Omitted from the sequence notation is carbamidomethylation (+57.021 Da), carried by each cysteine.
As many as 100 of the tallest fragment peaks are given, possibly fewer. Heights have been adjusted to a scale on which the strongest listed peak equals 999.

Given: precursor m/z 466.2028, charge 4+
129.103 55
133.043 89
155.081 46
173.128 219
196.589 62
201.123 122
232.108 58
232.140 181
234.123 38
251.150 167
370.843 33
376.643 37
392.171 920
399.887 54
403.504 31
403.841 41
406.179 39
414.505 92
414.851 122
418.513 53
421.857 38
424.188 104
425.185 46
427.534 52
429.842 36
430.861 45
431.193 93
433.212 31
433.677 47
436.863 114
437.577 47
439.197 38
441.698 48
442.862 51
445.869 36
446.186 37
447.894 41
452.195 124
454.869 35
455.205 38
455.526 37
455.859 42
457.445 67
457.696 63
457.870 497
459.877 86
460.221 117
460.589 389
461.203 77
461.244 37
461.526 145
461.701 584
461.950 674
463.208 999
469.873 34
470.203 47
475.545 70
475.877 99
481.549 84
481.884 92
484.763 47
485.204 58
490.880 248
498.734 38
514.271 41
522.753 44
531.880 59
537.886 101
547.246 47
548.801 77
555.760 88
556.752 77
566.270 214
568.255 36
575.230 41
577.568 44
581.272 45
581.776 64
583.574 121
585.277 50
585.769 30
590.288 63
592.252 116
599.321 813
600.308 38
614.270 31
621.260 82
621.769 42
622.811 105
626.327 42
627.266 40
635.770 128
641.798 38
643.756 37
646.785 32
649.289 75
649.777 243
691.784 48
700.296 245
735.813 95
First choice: LHMGEKHYNCEACGR
How sure: 0.99
PTMs: only the fixed ones
Theoretical neutral mass: 1860.7818 Da
Error: +0.2 ppm
Explained intensity: 45%
Observed mass: 1860.782 Da
Residues the ladder does not order: M3-E5, K6-N9, G14-R15
What each peak is: y2 232.140, y3 392.171, y3^2+ 196.589, y4 463.208, y4^2+ 232.108, y5 592.252, y6^2+ 376.643, y13^3+ 537.886, y14^3+ 583.574, b2 251.150, b5 568.255, b9^2+ 555.760, b9^3+ 370.843, b10^2+ 635.770, b10^3+ 424.188, b11^2+ 700.296, b12^2+ 735.813, b12^3+ 490.880, y4-NH3 446.186, y5-NH3 575.230, b9-NH3^2+ 547.246, b10-NH3^2+ 627.266, b11-NH3^2+ 691.784, precursor-H2O^4+ 461.701, precursor-NH3^4+ 461.950, imm C(cam) 133.043

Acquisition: Conditions of this sample: run type: standard. For these spectra the fragmentation method was HCD. The peptides are synthetic standards.